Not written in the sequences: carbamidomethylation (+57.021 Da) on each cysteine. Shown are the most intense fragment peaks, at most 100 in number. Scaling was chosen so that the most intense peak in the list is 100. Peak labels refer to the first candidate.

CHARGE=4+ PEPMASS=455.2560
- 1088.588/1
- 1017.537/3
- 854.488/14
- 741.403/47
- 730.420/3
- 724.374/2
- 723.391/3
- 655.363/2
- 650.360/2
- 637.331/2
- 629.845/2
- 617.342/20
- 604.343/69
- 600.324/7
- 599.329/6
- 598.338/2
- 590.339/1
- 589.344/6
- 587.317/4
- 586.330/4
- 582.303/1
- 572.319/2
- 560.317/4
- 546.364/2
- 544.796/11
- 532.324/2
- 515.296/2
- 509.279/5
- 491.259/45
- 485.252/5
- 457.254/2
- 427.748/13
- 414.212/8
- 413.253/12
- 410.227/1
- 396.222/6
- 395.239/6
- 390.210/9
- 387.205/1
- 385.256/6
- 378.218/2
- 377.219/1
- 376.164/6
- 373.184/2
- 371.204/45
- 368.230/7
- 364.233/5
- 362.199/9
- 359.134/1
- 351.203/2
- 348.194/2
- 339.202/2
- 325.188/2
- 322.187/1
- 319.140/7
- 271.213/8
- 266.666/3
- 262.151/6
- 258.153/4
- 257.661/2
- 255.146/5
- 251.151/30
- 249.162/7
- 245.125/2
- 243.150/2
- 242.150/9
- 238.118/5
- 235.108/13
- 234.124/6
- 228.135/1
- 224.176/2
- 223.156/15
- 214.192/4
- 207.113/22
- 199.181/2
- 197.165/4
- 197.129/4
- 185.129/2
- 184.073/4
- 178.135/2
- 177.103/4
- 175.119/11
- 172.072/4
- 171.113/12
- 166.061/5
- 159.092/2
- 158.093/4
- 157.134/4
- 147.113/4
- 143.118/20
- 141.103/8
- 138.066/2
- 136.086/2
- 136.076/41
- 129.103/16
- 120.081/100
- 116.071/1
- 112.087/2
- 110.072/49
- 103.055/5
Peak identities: 175.12: y1 +R; 262.15: y2 +S; 390.21: y3 +Q; 491.26: y4 +T; 604.34: y5 +L; 741.40: y6 +H; 371.20: y6++; 854.49: y7 +L; 427.75: y7++; 1017.54: y8 +Y; 509.28: y8++; 1088.59: y9 +A; 544.80: y9++; 629.85: y11++ +GL; 413.25: b4; 560.32: b5 +F; 617.34: b6 +G; 730.42: b7 +L; 158.09: y1-NH3; 245.13: y2-NH3; 373.18: y3-NH3; 586.33: y5-H2O; 587.32: y5-NH3; 723.39: y6-H2O; 724.37: y6-NH3; 362.20: y6-H2O++; 224.18: b2-H2O; 339.20: b3-NH3; 395.24: b4-H2O; 396.22: b4-NH3; 599.33: b6-H2O; 214.19: a2; 385.26: a4; 532.32: a5; 589.34: a6; 143.12: int GL-CO; 157.13: int LA-CO; 171.11: int GL; 172.07: int NG; 185.13: int LA; 207.11: int AY-CO; 223.16: int LH-CO; 228.14: int IN; 235.11: int AY; 242.15: int GLA; 251.15: int LH; 319.14: int NGF; 348.19: int LAY; 364.23: int LHL; 376.16: int NGFG; 414.21: int YLH; 485.25: int AYLH; 110.07: imm. H; 112.09: imm. R-NH3; 120.08: imm. F; 136.08: imm. Y
Proposed peptide: KINGFGLAYLHLTQSR [secure]
Molecular formula: C83H132N24O22 | Error: +0.1 ppm | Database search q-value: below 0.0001 | Species: Neurospora crassa | Neutral mass: 1816.995 Da | Order not fixed by the main ion series: K1-G4

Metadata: Sample source (organism): Neurospora crassa. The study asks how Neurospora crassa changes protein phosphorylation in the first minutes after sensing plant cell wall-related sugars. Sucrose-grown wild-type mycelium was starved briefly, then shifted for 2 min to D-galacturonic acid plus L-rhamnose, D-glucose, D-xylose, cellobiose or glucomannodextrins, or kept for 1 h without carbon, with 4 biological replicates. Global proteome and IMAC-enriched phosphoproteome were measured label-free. Sample details: strain: FGSC 2489; genotype: wild type; medium: Vogel's salts, pre-grown on 2% sucrose; treatment: cellobiose; dose: 0.5%; time: 2 minute. Digestion protease: trypsin. What were the spectra measured on? Q Exactive.